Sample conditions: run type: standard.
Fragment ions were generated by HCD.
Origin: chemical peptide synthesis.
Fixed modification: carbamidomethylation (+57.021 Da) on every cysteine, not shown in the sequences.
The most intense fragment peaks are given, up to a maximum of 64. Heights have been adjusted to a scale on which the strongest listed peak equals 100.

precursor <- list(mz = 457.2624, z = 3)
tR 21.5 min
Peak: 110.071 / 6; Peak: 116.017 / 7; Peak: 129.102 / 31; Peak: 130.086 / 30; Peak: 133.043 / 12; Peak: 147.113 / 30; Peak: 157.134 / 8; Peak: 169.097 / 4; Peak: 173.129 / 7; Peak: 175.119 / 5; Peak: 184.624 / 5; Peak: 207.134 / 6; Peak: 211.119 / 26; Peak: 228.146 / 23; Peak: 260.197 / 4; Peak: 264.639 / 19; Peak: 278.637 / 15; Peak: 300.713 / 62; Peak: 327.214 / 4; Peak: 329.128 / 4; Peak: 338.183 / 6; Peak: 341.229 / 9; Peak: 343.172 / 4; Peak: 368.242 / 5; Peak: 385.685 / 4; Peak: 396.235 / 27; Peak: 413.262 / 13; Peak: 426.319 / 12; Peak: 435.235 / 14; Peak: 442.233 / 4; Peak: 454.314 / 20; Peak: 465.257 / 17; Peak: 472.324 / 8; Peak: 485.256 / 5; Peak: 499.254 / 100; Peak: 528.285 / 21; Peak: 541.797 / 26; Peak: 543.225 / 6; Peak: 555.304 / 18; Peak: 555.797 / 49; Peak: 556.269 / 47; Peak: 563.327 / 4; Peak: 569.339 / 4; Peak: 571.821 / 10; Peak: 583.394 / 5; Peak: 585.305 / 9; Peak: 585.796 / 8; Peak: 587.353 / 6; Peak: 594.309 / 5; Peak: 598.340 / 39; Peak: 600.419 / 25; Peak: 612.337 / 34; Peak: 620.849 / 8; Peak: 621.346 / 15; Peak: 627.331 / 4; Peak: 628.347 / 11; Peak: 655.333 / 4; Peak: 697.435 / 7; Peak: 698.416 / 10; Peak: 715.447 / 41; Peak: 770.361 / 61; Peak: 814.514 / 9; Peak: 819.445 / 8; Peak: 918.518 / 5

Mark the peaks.
| m/z | ion |
|---|---|
| 147.113 | y1 |
| 260.197 | y2 |
| 600.419 | y5 |
| 300.713 | y5^2 |
| 715.447 | y6 |
| 814.514 | y7 |
| 571.821 | y10^2 |
| 228.146 | b2 |
| 396.235 | b4 |
| 556.269 | b5 |
| 278.637 | b5^2 |
| 655.333 | b6 |
| 770.361 | b7 |
| 385.685 | b7^2 |
| 499.254 | b9^2 |
| 555.797 | b10^2 |
| 612.337 | b11^2 |
| 129.102 | y1-H2O |
| 130.086 | y1-NH3 |
| 583.394 | y5-NH3 |
| 697.435 | y6-H2O |
| 698.416 | y6-NH3 |
| 211.119 | b2-NH3 |
| 368.242 | a4 |
| 169.097 | int(PA) |
| 329.128 | int(PAC) |
| 341.229 | int(ARI) |
| 343.172 | int(DAR) |
| 454.314 | int(ARII) |
| 543.225 | int(PACVD) |
| 133.043 | imm. C(cam) |

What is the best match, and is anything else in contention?
ARPACVDARIIK (very strong, 99%)

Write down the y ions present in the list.
y1, y2, y5, y6, y7 and y10.

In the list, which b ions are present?
b2, b4, b5, b6, b7, b9, b10 and b11.

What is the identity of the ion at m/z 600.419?
That peak, m/z 600.419, is y5: the last 5 residues (ARIIK), charge 1+.

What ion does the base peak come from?
m/z 499.254: b9^2, the first 9 residues (ARPACVDAR), charge 2+.